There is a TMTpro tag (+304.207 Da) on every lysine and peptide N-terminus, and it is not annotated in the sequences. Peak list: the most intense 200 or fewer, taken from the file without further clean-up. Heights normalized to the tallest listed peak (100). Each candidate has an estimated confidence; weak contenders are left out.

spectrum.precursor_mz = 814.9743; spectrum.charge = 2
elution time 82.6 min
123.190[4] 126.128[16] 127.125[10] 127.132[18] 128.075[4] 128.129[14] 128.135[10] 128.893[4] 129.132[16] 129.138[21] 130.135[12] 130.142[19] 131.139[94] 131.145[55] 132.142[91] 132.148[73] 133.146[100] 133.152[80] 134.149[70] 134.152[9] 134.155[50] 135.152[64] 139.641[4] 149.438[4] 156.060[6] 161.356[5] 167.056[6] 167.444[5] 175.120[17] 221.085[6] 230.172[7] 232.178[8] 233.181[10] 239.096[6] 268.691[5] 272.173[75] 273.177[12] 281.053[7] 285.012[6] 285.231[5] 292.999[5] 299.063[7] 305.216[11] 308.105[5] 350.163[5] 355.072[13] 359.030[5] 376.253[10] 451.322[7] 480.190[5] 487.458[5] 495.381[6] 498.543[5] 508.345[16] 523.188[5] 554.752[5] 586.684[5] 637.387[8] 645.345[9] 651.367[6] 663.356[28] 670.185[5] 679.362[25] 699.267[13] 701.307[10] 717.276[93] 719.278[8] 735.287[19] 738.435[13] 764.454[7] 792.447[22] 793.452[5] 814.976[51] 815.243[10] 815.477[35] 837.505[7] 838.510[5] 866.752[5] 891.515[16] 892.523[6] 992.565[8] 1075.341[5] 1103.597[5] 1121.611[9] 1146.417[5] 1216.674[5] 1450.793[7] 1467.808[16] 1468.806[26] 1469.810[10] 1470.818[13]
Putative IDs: {"ASSEIVTEGK": "99%"}
Elemental formula: C58[13C]14H123N13[15N]4O24 | Theoretical neutral mass: 1627.9278 Da | Precursor mass error: +3.8 ppm | Bond coverage: 7 of 9 | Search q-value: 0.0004 | Source protein: Sentrin-specific protease 7 (Senp7, Q8BUH8) | Position in protein: 11-20 | Protein's organism: Mus musculus | Measured neutral mass: 1627.934 Da | Stretches of unproven order: S2-E4
Fragment matches:
| m/z | ion |
|---|---|
| 451.322 | y(1) |
| 508.345 | y(2) |
| 637.387 | y(3) |
| 738.435 | y(4) |
| 837.505 | y(5) |
| 376.253 | b(1) |
| 679.362 | b(4) |
| 792.447 | b(5) |
| 891.515 | b(6) |
| 992.565 | b(7) |
| 1121.611 | b(8) |
| 1103.597 | b(8)-H2O |
| 651.367 | a(4) |
| 764.454 | a(5) |
| 814.976 | prec++ |
| 305.216 | tag ion |
| 126.128 | reporter |
| 127.125 | reporter |
| 127.132 | reporter |
| 128.129 | reporter |
| 128.135 | reporter |
| 129.132 | reporter |
| 129.138 | reporter |
| 130.135 | reporter |
| 130.142 | reporter |
| 131.139 | reporter |
| 131.145 | reporter |
| 132.142 | reporter |
| 132.148 | reporter |
| 133.146 | reporter |
| 133.152 | reporter |
| 134.149 | reporter |
| 134.152 | reporter |
| 134.155 | reporter |
| 135.152 | reporter |
| 793.452 | b(5) isotope |
| 815.477 | prec++ isotope |
| 838.510 | y(5) isotope |
| 892.523 | b(6) isotope |

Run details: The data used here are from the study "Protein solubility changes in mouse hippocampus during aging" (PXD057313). The sample was taken from Mus musculus. Hippocampal tissue fractions run on short gels, in-gel trypsin digestion, TMT18-plex labelling, pooled, basic pH RP fractionation, nano C18 90 min gradient LC-MS/MS on Orbitrap Exploris 480, data-dependent HCD. The sample: run type: fraction series; material: hippocampus; fraction: 34. Peptides were generated by digestion with trypsin. The fragmentation method was HCD, and the measurements were made on Orbitrap Exploris 480.